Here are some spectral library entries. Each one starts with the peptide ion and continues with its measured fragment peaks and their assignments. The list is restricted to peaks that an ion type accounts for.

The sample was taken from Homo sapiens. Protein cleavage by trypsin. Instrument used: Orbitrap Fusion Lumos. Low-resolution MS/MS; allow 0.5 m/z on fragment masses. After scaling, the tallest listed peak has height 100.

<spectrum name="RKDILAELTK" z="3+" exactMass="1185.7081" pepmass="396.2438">
<moz>129.03 142.99 147.00 248.12 257.03 361.15 400.09 401.13 513.23 561.18</moz>
<intensity>54 22 28 49 22 44 100 22 27 27</intensity>
<ann>"a1 or y1-H2O" "b2^2" "y1" "y2" "b4^2 or a2" "y3" "b3" "b3 M+1" "b4" "y5"</ann>
</spectrum>
Confidence in the match: confident